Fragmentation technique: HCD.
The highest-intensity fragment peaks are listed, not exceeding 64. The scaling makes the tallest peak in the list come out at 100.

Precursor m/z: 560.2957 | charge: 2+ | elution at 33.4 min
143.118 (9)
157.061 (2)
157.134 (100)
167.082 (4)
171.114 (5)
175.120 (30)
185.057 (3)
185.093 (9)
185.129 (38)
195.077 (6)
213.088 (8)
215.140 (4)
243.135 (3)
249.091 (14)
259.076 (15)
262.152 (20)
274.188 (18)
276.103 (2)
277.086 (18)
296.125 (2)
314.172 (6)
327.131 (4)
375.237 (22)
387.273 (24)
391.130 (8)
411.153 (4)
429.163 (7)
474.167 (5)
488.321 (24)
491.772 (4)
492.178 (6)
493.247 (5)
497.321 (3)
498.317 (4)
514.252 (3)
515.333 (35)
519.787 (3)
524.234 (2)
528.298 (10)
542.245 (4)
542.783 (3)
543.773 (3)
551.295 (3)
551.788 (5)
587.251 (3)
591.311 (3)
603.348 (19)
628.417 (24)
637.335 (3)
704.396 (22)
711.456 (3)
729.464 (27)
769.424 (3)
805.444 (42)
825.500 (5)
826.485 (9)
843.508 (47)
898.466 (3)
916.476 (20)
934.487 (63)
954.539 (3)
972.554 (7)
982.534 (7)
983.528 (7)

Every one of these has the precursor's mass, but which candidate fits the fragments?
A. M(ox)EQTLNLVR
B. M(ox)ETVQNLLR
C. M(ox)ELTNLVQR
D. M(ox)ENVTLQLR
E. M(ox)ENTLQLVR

The answer is E. Counting the matched b and y ions gives 6 for A, 5 for B, 5 for C, 6 for D and 11 for E.

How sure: very high, 99%
Fragment ions:
  175.120 y1
  213.088 b2-CH4SO
  249.091 a2
  259.076 b2-H2O
  274.188 y2
  277.086 b2
  327.131 b3-CH4SO
  387.273 y3
  391.130 b3
  474.167 b4-H2O
  492.178 b4
  497.321 y4-H2O
  515.333 y4
  528.298 precursor-CH4SO++
  551.295 precursor-H2O++
  551.788 precursor-NH3++
  587.251 b5-H2O
  628.417 y5
  711.456 y6-H2O
  729.464 y6
  825.500 y7-H2O
  826.485 y7-NH3
  843.508 y7
  954.539 y8-H2O
  972.554 y8